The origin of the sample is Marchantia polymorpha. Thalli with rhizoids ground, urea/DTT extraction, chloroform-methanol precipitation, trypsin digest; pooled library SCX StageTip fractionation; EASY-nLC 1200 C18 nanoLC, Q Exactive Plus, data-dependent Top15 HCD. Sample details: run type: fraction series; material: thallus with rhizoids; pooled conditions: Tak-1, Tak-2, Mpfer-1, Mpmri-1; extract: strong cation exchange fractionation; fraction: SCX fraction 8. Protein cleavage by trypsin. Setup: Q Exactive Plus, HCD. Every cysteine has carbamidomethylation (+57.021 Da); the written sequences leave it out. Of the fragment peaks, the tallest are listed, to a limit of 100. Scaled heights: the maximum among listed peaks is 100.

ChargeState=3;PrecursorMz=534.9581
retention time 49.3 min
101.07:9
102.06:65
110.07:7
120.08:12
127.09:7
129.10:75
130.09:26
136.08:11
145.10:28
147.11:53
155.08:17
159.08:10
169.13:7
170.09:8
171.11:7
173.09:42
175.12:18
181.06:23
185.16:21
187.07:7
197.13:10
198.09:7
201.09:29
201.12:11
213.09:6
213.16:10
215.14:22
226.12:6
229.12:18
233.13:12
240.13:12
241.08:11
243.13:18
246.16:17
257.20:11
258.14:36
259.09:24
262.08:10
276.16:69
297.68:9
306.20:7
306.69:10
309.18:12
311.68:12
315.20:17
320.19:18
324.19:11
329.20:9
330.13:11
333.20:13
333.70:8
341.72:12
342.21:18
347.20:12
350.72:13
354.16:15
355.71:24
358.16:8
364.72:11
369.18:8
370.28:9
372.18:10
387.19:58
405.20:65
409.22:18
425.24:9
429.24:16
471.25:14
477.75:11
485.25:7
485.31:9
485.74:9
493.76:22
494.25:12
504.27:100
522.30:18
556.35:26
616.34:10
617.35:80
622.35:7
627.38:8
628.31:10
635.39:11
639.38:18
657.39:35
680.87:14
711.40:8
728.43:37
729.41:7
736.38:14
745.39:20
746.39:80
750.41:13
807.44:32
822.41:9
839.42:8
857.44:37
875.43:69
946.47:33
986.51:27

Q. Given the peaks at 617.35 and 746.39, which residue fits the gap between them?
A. Between the peaks lies a gap of 129.04, matching glutamate (E), for which the residue mass is 129.04.

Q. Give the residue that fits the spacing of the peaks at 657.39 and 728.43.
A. Spacing 71.04 -> alanine (A), residue mass 71.04.

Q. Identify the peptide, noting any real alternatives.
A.
- KKLDATAEELVEEK, probability 0.99

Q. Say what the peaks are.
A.
  102.06 immonium E
  129.10 b2^2
  130.09 y1-17
  145.10 int(AT-28)
  147.11 y1
  155.08 int(AT-18)
  159.08 int(DA-28)
  173.09 int(AT)
  185.16 int(LV-28)
  187.07 int(DA)
  201.09 int(AE)
  201.12 int(LD-28)
  213.16 int(LV)
  215.14 int(EL-28)
  229.12 int(LD)
  241.08 int(EE-18)
  243.13 int(EL)
  257.20 b2
  258.14 y2-18
  259.09 int(EE)
  276.16 y2
  309.18 y5^2
  320.19 b6-18^2
  329.20 b6^2
  330.13 int(AEE)
  354.16 int(EEL-18)
  355.71 b7-18^2
  358.16 int(VEE)
  364.72 b7^2
  370.28 b3
  372.18 int(EEL)
  387.19 y3-18
  405.20 y3
  429.24 b8^2
  471.25 int(EELV)
  485.25 b9-17^2
  485.31 b4
  493.76 b9^2
  504.27 y4
  556.35 b5
  617.35 y5
  639.38 b6-18
  657.39 b6
  711.40 b7-17
  728.43 b7
  746.39 y6
  875.43 y7
  946.47 y8
  986.51 b9

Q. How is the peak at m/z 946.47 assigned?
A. You are looking at y8 at m/z 946.47, which corresponds to the last 8 residues (AEELVEEK), charge 1+.

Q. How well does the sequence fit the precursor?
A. That is an error of +0.8 ppm, since the calculated m/z is 534.9577.

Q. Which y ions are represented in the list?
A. y1, y2, y3, y4, y5, y6, y7 and y8.

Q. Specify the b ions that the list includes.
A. b2, b3, b4, b5, b6, b7, b8 and b9.